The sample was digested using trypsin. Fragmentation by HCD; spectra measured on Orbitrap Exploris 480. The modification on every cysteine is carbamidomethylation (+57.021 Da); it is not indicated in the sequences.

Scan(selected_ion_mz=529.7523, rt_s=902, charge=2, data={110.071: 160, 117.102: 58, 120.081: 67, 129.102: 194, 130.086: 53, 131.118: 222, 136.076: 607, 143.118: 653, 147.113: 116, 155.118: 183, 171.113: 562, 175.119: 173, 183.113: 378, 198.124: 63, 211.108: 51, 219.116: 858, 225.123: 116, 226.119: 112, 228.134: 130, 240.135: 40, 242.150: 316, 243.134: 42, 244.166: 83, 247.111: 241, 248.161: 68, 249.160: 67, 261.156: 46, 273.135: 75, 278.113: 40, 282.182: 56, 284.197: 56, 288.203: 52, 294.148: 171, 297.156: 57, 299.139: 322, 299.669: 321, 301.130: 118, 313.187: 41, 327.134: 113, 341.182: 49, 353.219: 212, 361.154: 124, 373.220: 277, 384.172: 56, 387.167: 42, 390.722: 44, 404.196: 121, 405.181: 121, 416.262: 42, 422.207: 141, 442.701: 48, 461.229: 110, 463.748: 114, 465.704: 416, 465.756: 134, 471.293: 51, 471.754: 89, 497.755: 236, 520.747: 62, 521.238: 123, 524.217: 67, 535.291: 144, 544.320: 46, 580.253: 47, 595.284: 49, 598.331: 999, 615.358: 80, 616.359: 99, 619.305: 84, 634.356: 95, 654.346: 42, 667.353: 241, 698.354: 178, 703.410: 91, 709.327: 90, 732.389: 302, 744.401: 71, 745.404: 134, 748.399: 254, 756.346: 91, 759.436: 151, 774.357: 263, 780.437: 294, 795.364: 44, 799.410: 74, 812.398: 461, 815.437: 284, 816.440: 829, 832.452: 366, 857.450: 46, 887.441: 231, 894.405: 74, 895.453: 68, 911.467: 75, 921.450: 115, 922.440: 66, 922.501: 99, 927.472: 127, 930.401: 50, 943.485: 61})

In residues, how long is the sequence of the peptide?
8 amino acid residues.

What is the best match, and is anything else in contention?
M(ox)VNYIQM(ox)K (secure)

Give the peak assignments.
129.10 -> y1-H2O; 130.09 -> y1-NH3; 136.08 -> Imm-Y; 147.11 -> y1; 183.11 -> b2-CH4SO; 219.12 -> a2; 247.11 -> b2; 294.15 -> y2; 297.16 -> b3-CH4SO; 361.15 -> b3; 404.20 -> y3-H2O; 405.18 -> y3-NH3; 422.21 -> y3; 471.29 -> y4-CH4SO; 497.76 -> p-CH4SO(2+); 520.75 -> p-H2O(2+); 521.24 -> p-NH3(2+); 524.22 -> b4; 535.29 -> y4; 634.36 -> y5-CH4SO; 698.35 -> y5; 748.40 -> y6-CH4SO; 795.36 -> y6-NH3; 812.40 -> y6; 911.47 -> y7
Probably mixed in: LQAEAQQLR [z=2] - 175.12 -> y1; 242.15 -> b2; 288.20 -> y2; 313.19 -> b3; 416.26 -> y3; 544.32 -> y4; 615.36 -> y5; 744.40 -> y6; 815.44 -> y7